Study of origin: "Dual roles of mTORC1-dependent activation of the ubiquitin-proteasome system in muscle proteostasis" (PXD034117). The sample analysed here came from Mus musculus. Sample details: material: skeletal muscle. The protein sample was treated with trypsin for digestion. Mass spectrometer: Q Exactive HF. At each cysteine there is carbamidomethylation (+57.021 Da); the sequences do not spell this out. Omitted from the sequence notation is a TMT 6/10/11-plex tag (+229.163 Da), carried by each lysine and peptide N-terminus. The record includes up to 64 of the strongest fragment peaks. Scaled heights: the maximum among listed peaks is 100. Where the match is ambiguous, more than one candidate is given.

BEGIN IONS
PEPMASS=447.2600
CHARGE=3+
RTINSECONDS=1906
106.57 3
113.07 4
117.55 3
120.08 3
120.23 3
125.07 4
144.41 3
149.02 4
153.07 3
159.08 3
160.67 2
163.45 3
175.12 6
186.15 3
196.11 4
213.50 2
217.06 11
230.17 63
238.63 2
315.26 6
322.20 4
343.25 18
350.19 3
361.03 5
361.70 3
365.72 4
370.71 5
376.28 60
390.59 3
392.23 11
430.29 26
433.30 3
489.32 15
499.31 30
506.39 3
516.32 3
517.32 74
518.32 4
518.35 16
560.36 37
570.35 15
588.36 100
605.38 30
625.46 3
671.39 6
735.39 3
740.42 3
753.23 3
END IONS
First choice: LSSAM[Oxidation]SAAK
Estimated confidence: confident
Modifications: oxidation on M5 | Formula: C51[13C]8H104N12[15N]2O18S | Theoretical neutral mass: 1338.7583 Da | Precursor mass error: -0.1 ppm | Cleavages seen: 7 of 8 | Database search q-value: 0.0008 | Neutral mass: 1338.758 Da
Fragment matches:
159.08,internal SA
230.17,tag ion
315.26,a(1)
343.25,b(1)
376.28,y(1)
430.29,b(2)
489.32,a(3)
499.31,b(3)-H2O
517.32,b(3)
518.35,y(3)
560.36,a(4)
570.35,b(4)-H2O
588.36,b(4)
605.38,y(4)
671.39,b(5)-CH4SO
735.39,b(5)